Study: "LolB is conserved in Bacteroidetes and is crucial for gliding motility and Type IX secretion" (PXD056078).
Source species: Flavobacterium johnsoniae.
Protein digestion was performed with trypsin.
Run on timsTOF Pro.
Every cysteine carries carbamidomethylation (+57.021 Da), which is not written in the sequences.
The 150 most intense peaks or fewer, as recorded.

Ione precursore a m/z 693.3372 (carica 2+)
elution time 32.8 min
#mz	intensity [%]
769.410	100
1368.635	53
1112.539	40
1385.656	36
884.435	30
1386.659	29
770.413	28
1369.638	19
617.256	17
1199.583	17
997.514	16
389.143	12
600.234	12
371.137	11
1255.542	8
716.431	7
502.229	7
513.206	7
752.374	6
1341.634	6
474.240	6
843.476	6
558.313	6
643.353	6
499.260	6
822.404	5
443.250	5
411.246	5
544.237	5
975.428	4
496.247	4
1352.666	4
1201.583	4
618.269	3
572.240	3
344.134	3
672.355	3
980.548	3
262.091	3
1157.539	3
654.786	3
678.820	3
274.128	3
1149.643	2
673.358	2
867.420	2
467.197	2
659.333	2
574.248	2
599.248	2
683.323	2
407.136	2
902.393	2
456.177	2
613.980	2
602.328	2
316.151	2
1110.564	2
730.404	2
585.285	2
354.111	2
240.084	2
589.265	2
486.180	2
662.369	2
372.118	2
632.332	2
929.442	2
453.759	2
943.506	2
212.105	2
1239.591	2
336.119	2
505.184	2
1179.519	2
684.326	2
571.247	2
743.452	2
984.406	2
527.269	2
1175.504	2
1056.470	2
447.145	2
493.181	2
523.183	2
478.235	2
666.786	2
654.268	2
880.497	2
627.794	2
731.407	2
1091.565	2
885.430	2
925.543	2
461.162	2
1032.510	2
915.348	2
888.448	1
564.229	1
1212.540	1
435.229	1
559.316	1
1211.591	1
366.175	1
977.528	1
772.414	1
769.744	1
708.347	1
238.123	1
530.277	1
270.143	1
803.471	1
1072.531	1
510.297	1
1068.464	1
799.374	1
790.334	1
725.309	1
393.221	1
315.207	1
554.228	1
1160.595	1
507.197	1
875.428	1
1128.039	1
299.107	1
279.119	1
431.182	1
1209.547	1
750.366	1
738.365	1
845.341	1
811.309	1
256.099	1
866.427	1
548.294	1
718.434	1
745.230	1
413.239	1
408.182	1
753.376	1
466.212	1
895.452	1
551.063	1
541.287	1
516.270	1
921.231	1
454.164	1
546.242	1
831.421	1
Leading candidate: WSDLDPNFHVR
Conf.: firm
Mods: none
Mass error: +5.4 ppm
Matched intensity: 54%
Measured neutral mass: 1384.660 Da
Assigned peaks: 411.25 y3; 558.31 y4; 672.36 y5; 769.41 y6; 884.44 y7; 997.51 y8; 499.26 y8++; 1112.54 y9; 1199.58 y10; 389.14 b3; 502.23 b4; 617.26 b5; 975.43 b8; 541.29 y4-NH3; 752.37 y6-NH3; 866.43 y7-H2O; 867.42 y7-NH3; 371.14 b3-H2O; 599.25 b5-H2O; 1385.66 parent; 316.15 internal SDL; 559.32 y4 13C; 673.36 y5 13C; 753.38 y6-NH3 13C; 770.41 y6 13C; 1386.66 parent 13C